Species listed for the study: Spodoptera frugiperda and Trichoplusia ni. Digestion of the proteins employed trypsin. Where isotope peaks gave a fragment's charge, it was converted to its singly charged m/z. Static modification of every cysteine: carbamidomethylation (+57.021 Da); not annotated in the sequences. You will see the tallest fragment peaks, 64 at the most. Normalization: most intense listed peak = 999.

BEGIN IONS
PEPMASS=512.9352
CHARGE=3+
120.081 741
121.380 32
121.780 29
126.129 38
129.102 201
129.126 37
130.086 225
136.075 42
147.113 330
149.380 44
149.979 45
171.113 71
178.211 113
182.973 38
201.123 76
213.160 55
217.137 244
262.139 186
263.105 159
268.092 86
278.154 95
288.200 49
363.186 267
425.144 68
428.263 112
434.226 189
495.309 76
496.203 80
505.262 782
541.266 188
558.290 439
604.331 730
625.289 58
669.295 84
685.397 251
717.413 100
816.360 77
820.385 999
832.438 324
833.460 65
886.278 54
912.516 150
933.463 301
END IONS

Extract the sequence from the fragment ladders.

The precursor ion at m/z 512.9352 carries charge 3+, so its neutral mass is 1535.784 Da.

Stepping through the y ions from the C-terminus, beginning from water plus a proton (19.018):
y1 147.113: +128.095 = K
y2 262.139: +115.026 = D
y3 363.186: +101.047 = T
y4 434.226: +71.040 = A
y5 505.262: +71.036 = A
y6 604.331: +99.069 = V
y7 717.413: +113.082 = L/I
y8 832.438: +115.025 = D
From the last y ion to the whole peptide (MH+): 704.35 = an unassigned stretch

b series (read from the N-terminus; start 1.007, a proton):
b? 558.290: +557.283 = an unassigned stretch
b? 820.385: +262.095 = perhaps D + F, or M + M (order unknown)
b? 933.463: +113.078 = L/I

Joining the ladders at b 558.290 and y 832.438: 147.07 = F

These steps get as far as {557.283}FDLVAATDK, leaving the gaps open. L = Leu or Ile.

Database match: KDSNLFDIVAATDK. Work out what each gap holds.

557.283 = KDSNL (calculated 557.281)
Whole peptide: calculated 1535.783 Da, measured 1535.784.

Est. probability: 99%
Peak annotations:
immonium F 120.081
y1-H2O 129.102
y1-NH3 130.086
y1 147.113
int VA 171.113
int IV 213.160
y2 262.139
int FD 263.105
y3 363.186
y4 434.226
y5 505.262
b5-NH3 541.266
b5 558.290
y6 604.331
y7 717.413
b7 820.385
y8 832.438
b8 933.463